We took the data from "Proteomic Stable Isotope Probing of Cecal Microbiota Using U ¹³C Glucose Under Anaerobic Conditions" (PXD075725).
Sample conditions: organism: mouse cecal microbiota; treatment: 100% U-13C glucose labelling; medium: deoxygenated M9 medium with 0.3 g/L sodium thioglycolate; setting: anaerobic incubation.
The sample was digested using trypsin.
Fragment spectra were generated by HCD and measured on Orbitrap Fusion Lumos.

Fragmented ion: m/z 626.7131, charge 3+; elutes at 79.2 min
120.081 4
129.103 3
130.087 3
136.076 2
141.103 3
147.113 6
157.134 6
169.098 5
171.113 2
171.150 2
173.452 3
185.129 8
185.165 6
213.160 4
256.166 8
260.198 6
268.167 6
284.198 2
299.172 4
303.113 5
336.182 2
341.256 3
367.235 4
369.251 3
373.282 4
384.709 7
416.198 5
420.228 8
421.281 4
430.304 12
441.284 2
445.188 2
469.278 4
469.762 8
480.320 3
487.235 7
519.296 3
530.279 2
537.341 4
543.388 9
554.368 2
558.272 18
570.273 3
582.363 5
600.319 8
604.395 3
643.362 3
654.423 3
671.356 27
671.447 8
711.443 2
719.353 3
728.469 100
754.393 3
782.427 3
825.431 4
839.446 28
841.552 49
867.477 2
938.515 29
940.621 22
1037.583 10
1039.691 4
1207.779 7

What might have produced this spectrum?
IAAIC[Carbamidomethyl]AAPAVVLGQLGLLK
P(correct): 99%

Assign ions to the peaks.
- 147.113: y1
- 260.198: y2
- 373.282: y3
- 430.304: y4
- 543.388: y5
- 671.447: y6
- 728.469: y7
- 841.552: y8
- 421.281: y8^2
- 940.621: y9
- 1039.691: y10
- 1207.779: y12
- 604.395: y12^2
- 185.129: b2
- 256.166: b3
- 369.251: b4
- 600.319: b6
- 671.356: b7
- 839.446: b9
- 938.515: b10
- 1037.583: b11
- 129.103: y1-18
- 130.087: y1-17
- 654.423: y6-17
- 711.443: y7-17
- 157.134: a2
- 341.256: a4
- 643.362: a7
- 141.103: internal AP-28
- 169.098: internal AP
- 171.113: internal AV
- 185.165: internal VL-28
- 213.160: internal VL
- 268.167: internal PAV
- 284.198: internal LGL
- 299.172: internal LGQ
- 303.113: internal C[Carbamidomethyl]AA
- 367.235: internal PAVV
- 416.198: internal AAIC[Carbamidomethyl]
- 480.320: internal PAVVL
- 537.341: internal PAVVLG

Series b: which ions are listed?
b2, b3, b4, b6, b7, b9, b10 and b11.